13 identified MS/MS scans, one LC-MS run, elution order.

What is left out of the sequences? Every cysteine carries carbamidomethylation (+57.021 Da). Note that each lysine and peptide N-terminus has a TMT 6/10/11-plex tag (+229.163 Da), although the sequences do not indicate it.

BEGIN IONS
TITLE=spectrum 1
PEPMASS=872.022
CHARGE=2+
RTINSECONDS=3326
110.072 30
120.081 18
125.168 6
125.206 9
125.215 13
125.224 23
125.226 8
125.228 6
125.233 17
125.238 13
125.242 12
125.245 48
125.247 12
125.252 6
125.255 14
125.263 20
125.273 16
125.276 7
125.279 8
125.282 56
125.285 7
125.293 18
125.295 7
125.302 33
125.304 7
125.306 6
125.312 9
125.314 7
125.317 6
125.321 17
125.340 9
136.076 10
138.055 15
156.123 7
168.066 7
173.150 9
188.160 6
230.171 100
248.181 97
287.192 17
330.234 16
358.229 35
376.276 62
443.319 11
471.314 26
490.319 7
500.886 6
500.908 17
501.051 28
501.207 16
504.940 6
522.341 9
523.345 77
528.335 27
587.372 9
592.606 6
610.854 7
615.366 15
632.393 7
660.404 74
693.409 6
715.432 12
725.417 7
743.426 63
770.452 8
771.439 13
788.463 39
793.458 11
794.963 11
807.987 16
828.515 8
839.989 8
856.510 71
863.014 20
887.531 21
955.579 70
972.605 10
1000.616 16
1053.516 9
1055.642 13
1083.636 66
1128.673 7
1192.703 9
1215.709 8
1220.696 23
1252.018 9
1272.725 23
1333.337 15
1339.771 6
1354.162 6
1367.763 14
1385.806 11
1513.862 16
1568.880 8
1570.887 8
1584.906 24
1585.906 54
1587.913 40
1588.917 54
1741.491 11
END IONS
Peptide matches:
* GALGSQLVQHFK (confidence 0.99)
Labelled peaks: 230.171: whole tag; 523.345: y2+; 660.404: y3+; 856.510: b7+; 955.579: b8+; 1083.636: b9+; 743.426: b6+; 376.276: y1+; 788.463: y4+; 358.229: b2+; 110.072: immonium H; 528.335: b4+; 471.314: b3+; 1272.725: y9+; 1220.696: b10+; 887.531: y5+; 863.014: precursor-H2O++; 120.081: immonium F; 287.192: b1+; 330.234: a2+; 1000.616: y6+; 615.366: b5+; 1367.763: b11+; 771.439: y4-NH3+; 1055.642: a9+; 715.432: a6+; 443.319: a3+; 1385.806: y10+; 1192.703: a10+; 587.372: a5+; 828.515: a7+; 1215.709: y8+; 770.452: y4-H2O+; 725.417: b6-H2O+; 610.854: b10++; 1128.673: y7+; 1339.771: a11+; 693.409: y10++

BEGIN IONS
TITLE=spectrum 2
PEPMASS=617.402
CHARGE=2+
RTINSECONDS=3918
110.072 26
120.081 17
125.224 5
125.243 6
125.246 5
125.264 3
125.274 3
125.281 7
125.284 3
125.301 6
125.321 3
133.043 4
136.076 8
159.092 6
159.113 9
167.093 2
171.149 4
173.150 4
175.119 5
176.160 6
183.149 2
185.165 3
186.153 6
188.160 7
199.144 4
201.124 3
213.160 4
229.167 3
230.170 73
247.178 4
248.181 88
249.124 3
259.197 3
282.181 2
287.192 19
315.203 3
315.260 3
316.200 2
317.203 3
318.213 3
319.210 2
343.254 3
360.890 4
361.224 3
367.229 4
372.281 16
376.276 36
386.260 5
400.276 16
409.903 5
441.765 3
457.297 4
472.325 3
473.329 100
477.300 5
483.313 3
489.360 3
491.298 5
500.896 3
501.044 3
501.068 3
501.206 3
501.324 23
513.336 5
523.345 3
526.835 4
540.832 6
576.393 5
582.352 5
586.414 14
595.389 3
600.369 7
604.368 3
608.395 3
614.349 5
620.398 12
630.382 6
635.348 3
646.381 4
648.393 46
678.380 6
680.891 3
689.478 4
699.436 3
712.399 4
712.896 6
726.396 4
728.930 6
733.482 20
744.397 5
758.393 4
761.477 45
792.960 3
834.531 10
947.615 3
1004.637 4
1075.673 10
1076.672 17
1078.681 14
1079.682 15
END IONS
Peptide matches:
* GLTFLPK (confidence 0.99)
Labelled peaks: 473.329: y2+; 230.170: whole tag; 648.393: b4+; 761.477: b5+; 376.276: y1+; 501.324: b3+; 733.482: y4+; 287.192: b1+; 120.081: immonium F; 400.276: b2+; 372.281: a2+; 586.414: y3+; 620.398: a4+; 834.531: y5+; 630.382: b4-H2O+; 947.615: y6+; 259.197: a1+; 608.395: precursor-H2O++; 483.313: b3-H2O+; 249.124: TF internal

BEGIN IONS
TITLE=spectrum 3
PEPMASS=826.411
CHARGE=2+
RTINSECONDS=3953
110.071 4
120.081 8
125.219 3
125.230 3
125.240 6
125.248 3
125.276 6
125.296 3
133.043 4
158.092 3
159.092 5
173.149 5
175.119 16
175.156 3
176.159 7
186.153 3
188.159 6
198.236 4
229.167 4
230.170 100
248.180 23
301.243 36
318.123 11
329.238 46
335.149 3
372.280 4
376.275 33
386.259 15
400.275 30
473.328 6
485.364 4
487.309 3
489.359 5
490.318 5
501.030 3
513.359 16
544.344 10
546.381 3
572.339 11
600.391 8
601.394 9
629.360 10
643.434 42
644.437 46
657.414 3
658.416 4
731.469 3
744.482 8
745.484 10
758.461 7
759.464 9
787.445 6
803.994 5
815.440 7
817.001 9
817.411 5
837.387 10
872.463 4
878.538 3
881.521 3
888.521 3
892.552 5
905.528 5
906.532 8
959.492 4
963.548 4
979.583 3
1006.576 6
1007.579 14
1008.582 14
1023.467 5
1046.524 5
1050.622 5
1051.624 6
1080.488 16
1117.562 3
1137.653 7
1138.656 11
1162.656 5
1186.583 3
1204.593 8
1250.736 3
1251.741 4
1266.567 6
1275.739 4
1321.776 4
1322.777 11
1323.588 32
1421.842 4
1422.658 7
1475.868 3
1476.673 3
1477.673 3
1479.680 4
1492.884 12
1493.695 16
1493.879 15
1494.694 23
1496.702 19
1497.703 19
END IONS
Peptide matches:
* VGWGWGSSASLCR (confidence 0.99)
Labelled peaks: 230.170: whole tag; 329.238: b1+; 301.243: a1+; 1323.588: y12+; 175.119: y1+; 1080.488: y10+; 386.259: b2+; 318.123: y2-NH3+; 572.339: b3+; 629.360: b4+; 544.344: a3+; 837.387: y8+; 1204.593: b10+; 815.440: b5+; 1266.567: y11+; 787.445: a5+; 1023.467: y9+; 1046.524: b8+; 159.092: immonium W; 817.411: precursor-H2O++; 133.043: immonium C(cam); 959.492: b7+; 872.463: b6+; 1186.583: b10-H2O+; 1117.562: b9+; 158.092: y1-NH3+; 335.149: y2+
Looks chimeric with: VALSGTFTPGIK (2+), giving 376.275: y1+; 400.275: b2+; 489.359: y2+; 513.359: b3+; 546.381: y3+; 600.391: b4+; 643.434: y4+; 657.414: b5+; 744.482: y5+; 758.461: b6+; 905.528: b7+; 1006.576: b8+

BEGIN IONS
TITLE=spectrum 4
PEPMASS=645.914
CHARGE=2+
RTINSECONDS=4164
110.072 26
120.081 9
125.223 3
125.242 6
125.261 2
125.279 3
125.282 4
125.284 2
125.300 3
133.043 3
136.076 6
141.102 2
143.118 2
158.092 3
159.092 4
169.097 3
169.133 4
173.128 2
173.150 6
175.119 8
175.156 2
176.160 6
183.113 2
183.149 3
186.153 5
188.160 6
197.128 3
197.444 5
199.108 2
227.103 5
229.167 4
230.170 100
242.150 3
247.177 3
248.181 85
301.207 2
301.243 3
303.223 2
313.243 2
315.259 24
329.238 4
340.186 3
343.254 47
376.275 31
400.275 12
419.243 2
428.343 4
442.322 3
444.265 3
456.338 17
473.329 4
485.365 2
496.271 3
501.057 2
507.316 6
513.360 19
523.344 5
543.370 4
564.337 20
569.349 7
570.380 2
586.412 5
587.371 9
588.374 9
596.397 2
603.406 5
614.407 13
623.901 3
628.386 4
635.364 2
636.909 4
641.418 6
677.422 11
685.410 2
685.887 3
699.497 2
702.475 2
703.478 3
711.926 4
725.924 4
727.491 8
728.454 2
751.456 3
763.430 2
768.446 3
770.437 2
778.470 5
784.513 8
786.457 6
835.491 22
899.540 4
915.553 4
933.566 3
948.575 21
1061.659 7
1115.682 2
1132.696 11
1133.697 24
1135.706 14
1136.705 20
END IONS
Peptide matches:
* LLGTLGMK (confidence 0.99)
Labelled peaks: 230.170: whole tag; 343.254: b1+; 376.275: y1+; 315.259: a1+; 835.491: y6+; 948.575: y7+; 564.337: y3+; 513.360: b3+; 456.338: b2+; 614.407: b4+; 677.422: y4+; 784.513: b6+; 727.491: b5+; 507.316: y2+; 778.470: y5+; 586.412: a4+; 428.343: a2+; 636.909: precursor-H2O++; 915.553: b7+; 485.365: a3+; 699.497: a5+; 596.397: b4-H2O+

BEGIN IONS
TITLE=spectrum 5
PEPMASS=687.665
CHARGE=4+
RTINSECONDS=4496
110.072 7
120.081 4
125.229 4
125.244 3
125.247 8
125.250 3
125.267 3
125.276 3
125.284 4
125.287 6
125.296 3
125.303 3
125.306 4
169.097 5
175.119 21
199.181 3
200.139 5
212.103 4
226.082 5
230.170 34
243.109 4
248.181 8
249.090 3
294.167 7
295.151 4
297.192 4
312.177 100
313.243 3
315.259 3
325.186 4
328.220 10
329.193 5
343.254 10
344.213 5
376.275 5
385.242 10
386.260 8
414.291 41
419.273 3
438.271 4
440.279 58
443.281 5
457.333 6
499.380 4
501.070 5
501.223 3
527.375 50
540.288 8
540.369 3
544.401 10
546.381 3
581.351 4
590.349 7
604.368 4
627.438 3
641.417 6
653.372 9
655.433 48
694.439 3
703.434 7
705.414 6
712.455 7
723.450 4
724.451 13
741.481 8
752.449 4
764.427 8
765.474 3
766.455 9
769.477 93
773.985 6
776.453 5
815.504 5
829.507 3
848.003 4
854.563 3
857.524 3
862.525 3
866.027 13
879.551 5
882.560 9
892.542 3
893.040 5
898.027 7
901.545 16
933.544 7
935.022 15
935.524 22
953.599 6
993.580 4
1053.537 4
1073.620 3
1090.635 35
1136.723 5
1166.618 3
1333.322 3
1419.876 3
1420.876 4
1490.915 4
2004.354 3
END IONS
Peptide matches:
* LALQNIATM(ox)VKPGGILIIDHR (confidence 0.99)
Labelled peaks: 312.177: y2+; 769.477: b5+; 527.375: b3+; 655.433: b4+; 414.291: b2+; 1090.635: y10+; 230.170: whole tag; 175.119: y1+; 901.545: y15-CH4SO++; 724.451: y11++; 866.027: y14-CH4SO++; 343.254: b1+; 766.455: y6+; 882.560: b6+; 653.372: y5+; 741.481: a5+; 540.288: y4+; 933.544: y15++; 898.027: y14++; 110.072: immonium H; 294.167: y2-H2O+; 705.414: TM(ox)VK internal; 953.599: b7+; 773.985: y12++; 457.333: VK internal; 325.186: PGGI internal; 243.109: QN internal; 212.103: PGG internal; 604.368: M(ox)VK internal; 993.580: y9+; 752.449: b5-NH3+; 295.151: y2-NH3+; 499.380: a3+; 438.271: PGGIL internal; 315.259: a1+; 765.474: y12-NH3++; 627.438: a4+; 249.090: TM(ox) internal; 854.563: a6+; 829.507: b11++
Looks chimeric with: NVFIIGATNRPDIIDPAILRPGR (4+), giving 329.193: y3+; 443.281: b2+; 590.349: b3+; 703.434: b4+; 879.551: y8+

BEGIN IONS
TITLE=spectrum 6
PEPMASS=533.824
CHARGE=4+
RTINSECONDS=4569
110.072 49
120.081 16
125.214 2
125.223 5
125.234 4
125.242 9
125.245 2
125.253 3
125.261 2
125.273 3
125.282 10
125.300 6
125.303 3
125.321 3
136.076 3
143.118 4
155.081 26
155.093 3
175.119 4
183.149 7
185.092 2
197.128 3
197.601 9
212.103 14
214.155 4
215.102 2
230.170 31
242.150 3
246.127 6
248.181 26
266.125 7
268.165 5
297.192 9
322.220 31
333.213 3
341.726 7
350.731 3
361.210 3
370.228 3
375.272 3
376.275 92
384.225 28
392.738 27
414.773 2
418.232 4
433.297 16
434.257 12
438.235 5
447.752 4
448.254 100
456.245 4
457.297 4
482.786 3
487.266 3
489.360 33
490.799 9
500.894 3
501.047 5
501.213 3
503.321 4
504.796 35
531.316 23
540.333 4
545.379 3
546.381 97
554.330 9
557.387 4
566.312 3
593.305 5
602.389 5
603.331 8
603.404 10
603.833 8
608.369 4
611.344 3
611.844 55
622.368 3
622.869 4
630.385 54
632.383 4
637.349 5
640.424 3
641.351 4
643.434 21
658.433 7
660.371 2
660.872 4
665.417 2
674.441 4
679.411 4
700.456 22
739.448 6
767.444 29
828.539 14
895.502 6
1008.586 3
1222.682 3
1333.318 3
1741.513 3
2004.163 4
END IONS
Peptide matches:
* MGLVHQLVDPLGPGLK (confidence 0.99)
Labelled peaks: 448.254: b6++; 546.381: y3+; 376.275: y1+; 611.844: b9++; 630.385: b4+; 110.072: immonium H; 504.796: b7++; 489.360: y2+; 230.170: whole tag; 322.220: y4++; 767.444: b5+; 384.225: b5++; 155.081: GP internal; 531.316: b3+; 700.456: y5+; 643.434: y4+; 212.103: GPG internal; 554.330: b8++; 603.833: b9-NH3++ M+1; 603.331: b9-NH3++; 266.125: HQ internal; 739.448: a5+; 895.502: b6+; 268.165: PLG internal; 602.389: a4+; 503.321: a3+; 214.155: QL-CO internal; 456.245: QLVD internal; 660.872: b10++ M+1; 418.232: b2+; 1222.682: b9+; 1008.586: b7+; 242.150: QL internal; 361.210: b1+; 333.213: a1+; 350.731: y5++; 215.102: VD internal; 660.371: b10++

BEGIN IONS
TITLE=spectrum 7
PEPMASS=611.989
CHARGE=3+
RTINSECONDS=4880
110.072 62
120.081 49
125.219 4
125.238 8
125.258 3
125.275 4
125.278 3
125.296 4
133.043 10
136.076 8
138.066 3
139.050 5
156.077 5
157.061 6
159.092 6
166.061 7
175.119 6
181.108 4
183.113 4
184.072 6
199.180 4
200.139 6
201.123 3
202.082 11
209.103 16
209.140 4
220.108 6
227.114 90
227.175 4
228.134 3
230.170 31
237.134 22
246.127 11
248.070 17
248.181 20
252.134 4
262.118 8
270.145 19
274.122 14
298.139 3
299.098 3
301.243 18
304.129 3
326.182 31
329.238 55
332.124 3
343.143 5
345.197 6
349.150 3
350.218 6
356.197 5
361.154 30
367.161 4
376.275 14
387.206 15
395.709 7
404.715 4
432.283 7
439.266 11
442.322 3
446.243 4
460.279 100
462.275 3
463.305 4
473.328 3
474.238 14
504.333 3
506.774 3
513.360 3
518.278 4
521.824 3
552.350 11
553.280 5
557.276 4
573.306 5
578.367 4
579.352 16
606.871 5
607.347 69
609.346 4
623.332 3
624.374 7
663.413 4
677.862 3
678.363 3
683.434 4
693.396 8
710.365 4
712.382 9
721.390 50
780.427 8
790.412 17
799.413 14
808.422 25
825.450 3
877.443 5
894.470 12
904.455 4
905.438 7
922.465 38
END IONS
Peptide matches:
* VMFNSNLSCLLVHA (confidence 0.99)
Labelled peaks: 460.279: b2+; 227.114: y2+; 607.347: b3+; 110.072: immonium H; 329.238: b1+; 721.390: b4+; 120.081: immonium F; 922.465: b6+; 326.182: y3+; 230.170: whole tag; 361.154: LSC internal; 808.422: b5+; 237.134: VH internal; 301.243: a1+; 248.070: SC internal; 790.412: b5-H2O+; 209.103: y2-H2O+; 579.352: a3+; 387.206: CLL internal; 274.122: CL internal; 799.413: y7+; 474.238: LSCL internal; 894.470: a6+; 246.127: CL-CO internal; 439.266: y4+; 202.082: NS internal; 552.350: y5+; 133.043: immonium C(cam); 712.382: y6+; 693.396: a4+; 262.118: FN internal; 780.427: a5+; 905.438: b6-NH3+; 432.283: a2+; 184.072: NS-H2O internal; 350.218: LVH internal; 200.139: NL-CO internal; 343.143: LSC-H2O internal; 463.305: LLVH internal; 904.455: b6-H2O+; 209.140: VH-CO internal; 227.175: LL internal; 199.180: LL-CO internal; 183.113: LS-H2O internal; 349.150: FNS internal; 201.123: LS internal; 228.134: NL internal

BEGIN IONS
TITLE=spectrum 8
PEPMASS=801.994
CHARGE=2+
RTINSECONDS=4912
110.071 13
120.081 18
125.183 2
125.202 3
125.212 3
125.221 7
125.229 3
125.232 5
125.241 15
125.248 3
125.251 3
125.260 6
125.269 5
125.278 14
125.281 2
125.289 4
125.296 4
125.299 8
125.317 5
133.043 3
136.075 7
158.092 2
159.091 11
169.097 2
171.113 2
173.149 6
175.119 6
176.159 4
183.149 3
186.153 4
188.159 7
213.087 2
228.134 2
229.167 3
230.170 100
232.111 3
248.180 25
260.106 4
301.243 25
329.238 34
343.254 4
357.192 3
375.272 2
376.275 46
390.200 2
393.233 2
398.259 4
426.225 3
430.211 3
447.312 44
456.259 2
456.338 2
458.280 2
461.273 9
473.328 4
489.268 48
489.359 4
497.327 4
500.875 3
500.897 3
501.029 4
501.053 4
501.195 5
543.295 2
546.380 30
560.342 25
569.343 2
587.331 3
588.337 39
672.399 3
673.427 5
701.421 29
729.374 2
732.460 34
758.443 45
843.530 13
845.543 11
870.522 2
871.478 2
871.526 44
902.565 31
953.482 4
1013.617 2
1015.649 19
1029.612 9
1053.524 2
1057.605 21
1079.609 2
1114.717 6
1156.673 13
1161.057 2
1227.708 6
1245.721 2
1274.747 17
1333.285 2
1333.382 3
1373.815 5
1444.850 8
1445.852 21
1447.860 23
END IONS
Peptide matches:
* VCVLGLWVAK (confidence 0.99)
Labelled peaks: 230.170: whole tag; 489.268: b2+; 376.275: y1+; 758.443: b5+; 871.526: b6+; 447.312: y2+; 588.337: b3+; 329.238: b1+; 732.460: y4+; 902.565: y6+; 546.380: y3+; 701.421: b4+; 560.342: a3+; 301.243: a1+; 1057.605: b7+; 1015.649: y7+; 1274.747: y9+; 1156.673: b8+; 843.530: a6+; 845.543: y5+; 159.091: immonium W; 1029.612: a7+; 461.273: a2+; 1114.717: y8+; 1227.708: b9+; 673.427: a4+; 260.106: CV internal; 133.043: immonium C(cam); 357.192: GLW internal; 430.211: CVLG internal; 232.111: CV-CO internal; 171.113: LG internal; 456.259: GLWV internal

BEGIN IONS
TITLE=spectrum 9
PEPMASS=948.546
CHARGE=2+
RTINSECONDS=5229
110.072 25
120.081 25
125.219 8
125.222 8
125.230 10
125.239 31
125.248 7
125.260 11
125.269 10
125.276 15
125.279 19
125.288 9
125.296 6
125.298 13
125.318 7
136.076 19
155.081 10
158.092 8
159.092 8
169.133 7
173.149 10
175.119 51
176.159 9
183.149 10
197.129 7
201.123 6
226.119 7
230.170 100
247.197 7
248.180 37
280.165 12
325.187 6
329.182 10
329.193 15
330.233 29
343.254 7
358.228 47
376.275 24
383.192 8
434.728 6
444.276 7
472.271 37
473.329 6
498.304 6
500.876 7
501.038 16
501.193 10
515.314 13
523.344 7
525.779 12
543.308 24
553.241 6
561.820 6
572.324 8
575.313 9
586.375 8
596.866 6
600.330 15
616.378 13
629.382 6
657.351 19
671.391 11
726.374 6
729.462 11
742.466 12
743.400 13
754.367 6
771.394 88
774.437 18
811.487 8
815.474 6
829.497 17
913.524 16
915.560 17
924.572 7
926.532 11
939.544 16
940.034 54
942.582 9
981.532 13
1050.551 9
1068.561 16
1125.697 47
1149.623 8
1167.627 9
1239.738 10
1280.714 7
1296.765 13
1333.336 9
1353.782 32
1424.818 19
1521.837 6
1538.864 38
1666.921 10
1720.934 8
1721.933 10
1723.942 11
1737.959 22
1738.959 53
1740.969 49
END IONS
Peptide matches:
* QNAGGNPLSVLTNLLR (confidence 0.99)
Labelled peaks: 230.170: whole tag; 771.394: b6+; 940.034: precursor-NH3++; 175.119: y1+; 1125.697: y10+; 358.228: b1+; 1538.864: y15+; 472.271: b2+; 1353.782: y13+; 330.233: a1+; 543.308: b3+; 657.351: b5+; 1424.818: y14+; 915.560: y8+; 1068.561: b9+; 939.544: precursor-H2O++; 600.330: b4+; 515.314: a3+; 743.400: a6+; 616.378: y5+; 981.532: b8+; 1296.765: y12+; 729.462: y6+; 329.182: LTN internal; 1239.738: y11+; 1050.551: b9-H2O+; 1167.627: b10+; 1149.623: b10-H2O+; 158.092: y1-NH3+; 1280.714: b11+; 444.276: a2+; 754.367: b6-NH3+; 498.304: y4-NH3+; 1521.837: y15-NH3+; 325.187: NPL internal; 201.123: LS internal

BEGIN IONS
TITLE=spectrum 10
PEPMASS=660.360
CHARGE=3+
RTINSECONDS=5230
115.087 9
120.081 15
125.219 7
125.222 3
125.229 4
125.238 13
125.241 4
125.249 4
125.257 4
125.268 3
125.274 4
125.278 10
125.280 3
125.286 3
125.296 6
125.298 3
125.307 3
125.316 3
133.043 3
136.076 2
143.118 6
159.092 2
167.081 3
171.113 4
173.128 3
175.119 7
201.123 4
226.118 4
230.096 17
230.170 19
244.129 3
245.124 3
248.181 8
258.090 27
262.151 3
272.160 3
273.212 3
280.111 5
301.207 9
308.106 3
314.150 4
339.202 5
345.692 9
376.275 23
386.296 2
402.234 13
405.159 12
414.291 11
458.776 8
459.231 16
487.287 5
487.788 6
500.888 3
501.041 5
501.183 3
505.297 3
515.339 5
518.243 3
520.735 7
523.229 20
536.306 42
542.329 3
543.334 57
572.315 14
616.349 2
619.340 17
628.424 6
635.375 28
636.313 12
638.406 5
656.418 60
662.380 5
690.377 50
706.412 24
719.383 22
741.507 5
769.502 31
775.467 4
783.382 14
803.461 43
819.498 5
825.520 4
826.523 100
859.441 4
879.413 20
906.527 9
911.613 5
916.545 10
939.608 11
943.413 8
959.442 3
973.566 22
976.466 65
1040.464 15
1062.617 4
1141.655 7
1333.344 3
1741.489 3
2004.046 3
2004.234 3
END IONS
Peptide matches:
* ALELLGIPCFLGGM(ox)SR (confidence 0.99)
Labelled peaks: 826.523: b6+; 976.466: y9-CH4SO+; 656.418: b4+; 543.334: b3+; 769.502: b5+; 719.383: y7-CH4SO+; 523.229: y5+; 879.413: y8-CH4SO+; 230.170: whole tag; 459.231: y5-CH4SO+; 1040.464: y9+; 120.081: immonium F; 572.315: y6-CH4SO+; 783.382: y7+; 405.159: PCF internal; 636.313: y6+; 414.291: b2+; 939.608: b7+; 301.207: b1+; 943.413: y8+; 520.735: y9++; 175.119: y1+; 628.424: a4+; 741.507: a5+; 515.339: a3+; 911.613: a7+; 638.406: b4-H2O+; 133.043: immonium C(cam); 273.212: a1+; 518.243: IPCF internal; 262.151: y2+; 245.124: y2-NH3+; 386.296: a2+
Looks chimeric with: FGANAILGVSLAVCK (3+), giving 376.275: y1+; 505.297: b3+; 536.306: y2+; 619.340: b4+; 635.375: y3+; 690.377: b5+; 706.412: y4+; 803.461: b6+; 819.498: y5+; 906.527: y6+; 916.545: b7+; 973.566: b8+; 1062.617: y8+

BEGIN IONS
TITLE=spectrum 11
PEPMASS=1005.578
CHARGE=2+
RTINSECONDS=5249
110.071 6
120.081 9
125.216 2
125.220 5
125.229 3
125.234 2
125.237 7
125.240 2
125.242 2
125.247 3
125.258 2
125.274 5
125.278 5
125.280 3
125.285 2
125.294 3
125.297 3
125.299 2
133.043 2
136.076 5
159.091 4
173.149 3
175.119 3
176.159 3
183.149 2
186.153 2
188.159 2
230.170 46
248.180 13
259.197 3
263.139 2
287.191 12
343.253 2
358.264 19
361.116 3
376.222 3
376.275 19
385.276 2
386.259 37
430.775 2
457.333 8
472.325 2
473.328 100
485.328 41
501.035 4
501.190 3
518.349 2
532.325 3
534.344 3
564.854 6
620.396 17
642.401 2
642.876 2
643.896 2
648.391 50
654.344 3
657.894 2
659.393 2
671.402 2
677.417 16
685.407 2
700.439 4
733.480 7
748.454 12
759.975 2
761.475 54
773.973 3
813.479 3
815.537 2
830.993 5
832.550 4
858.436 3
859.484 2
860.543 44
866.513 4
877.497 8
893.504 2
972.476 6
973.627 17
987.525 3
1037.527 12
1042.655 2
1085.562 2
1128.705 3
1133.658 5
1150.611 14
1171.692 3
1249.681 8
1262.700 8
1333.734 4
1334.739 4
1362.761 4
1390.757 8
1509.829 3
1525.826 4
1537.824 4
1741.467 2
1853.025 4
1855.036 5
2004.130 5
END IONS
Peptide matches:
* GVVYLVLCEAGFPK (confidence 0.99)
Labelled peaks: 473.328: y2+; 761.475: b5+; 648.391: b4+; 230.170: whole tag; 860.543: b6+; 485.328: b3+; 386.259: b2+; 376.275: y1+; 358.264: a2+; 973.627: b7+; 620.396: y3+; 677.417: y4+; 1150.611: y8+; 1037.527: y7+; 748.454: y5+; 287.191: b1+; 120.081: immonium F; 877.497: y6+; 1249.681: y9+; 1262.700: b9+; 457.333: a3+; 1390.757: b11+; 733.480: a5+; 136.076: immonium Y; 1133.658: b8+; 1334.739: b10+ M+1; 1537.824: b12+; 1525.826: y11+; 832.550: a6+; 1362.761: y10+; 1333.734: b10+; 376.222: VYL internal; 1509.829: a12+; 259.197: a1+; 361.116: CEA internal; 859.484: y6-H2O+; 133.043: immonium C(cam); 263.139: VY internal

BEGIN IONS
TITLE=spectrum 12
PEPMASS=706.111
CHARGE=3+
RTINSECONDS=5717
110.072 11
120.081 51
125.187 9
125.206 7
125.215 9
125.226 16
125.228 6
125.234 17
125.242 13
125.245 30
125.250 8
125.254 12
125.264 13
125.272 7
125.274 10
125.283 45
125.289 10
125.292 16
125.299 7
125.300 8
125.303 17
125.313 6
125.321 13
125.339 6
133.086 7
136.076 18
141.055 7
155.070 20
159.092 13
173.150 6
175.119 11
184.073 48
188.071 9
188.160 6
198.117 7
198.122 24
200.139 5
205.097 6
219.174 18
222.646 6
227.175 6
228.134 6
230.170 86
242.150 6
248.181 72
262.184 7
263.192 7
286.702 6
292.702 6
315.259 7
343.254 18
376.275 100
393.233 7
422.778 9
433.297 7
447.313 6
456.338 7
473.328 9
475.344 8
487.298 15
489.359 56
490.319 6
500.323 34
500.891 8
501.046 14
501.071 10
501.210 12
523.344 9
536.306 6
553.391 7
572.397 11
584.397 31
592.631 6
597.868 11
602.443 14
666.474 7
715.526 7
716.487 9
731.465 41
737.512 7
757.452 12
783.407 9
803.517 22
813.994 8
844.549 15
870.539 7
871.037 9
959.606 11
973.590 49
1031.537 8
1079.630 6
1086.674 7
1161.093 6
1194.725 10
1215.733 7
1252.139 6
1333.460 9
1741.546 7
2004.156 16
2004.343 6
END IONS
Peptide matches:
* IIQFLELAGVSNLLK (confidence 0.99)
Labelled peaks: 376.275: y1+; 230.170: whole tag; 489.359: y2+; 120.081: immonium F; 973.590: b6+; 731.465: b4+; 584.397: b3+; 803.517: y5+; 343.254: b1+; 844.549: b5+; 602.443: y3+; 959.606: y7+; 716.487: y4+; 456.338: b2+; 315.259: a1+; 1086.674: b7+; 242.150: LAG internal; 228.134: AGV internal

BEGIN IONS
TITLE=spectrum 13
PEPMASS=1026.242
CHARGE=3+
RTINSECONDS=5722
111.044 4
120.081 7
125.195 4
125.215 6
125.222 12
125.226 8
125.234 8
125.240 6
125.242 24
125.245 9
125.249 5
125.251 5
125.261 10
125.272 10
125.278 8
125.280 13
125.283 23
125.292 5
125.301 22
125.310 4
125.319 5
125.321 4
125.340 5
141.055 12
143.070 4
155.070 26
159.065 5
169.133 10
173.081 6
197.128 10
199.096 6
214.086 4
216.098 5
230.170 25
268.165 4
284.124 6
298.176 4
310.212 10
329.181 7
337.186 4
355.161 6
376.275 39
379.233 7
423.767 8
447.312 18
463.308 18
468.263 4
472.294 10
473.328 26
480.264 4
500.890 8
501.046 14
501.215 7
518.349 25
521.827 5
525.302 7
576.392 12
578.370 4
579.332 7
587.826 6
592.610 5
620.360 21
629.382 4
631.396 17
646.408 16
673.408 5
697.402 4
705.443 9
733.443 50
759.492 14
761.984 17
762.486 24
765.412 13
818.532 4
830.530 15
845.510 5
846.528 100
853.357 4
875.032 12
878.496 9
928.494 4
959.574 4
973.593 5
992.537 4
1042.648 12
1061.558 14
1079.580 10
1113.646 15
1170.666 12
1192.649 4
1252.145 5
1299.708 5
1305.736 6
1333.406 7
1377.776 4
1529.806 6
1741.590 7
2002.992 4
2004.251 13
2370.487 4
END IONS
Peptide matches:
* TAAFLLPVLSQIFM(ox)EGPGEALQAAK (confidence 0.99)
Labelled peaks: 846.528: b6+; 733.443: b5+; 376.275: y1+; 518.349: y3+; 230.170: whole tag; 620.360: b4+; 447.312: y2+; 646.408: y4+; 830.530: y6+; 1113.646: y9+; 759.492: y5+; 1170.666: y10+; 1042.648: b8+; 310.212: LPV internal; 525.302: PVLSQ internal; 120.081: immonium F; 329.181: LSQ internal; 1529.806: y13-CH4SO+; 284.124: EGP internal; 355.161: PGEA internal; 1299.708: y11+; 818.532: a6+; 629.382: y4-NH3+; 959.574: y7+

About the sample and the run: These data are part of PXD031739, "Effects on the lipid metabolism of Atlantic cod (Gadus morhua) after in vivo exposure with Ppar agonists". This one is from Gadus morhua. Sample details: material: liver. Cleaved with trypsin. For these measurements the instrument was Q Exactive and fragmentation was done by HCD.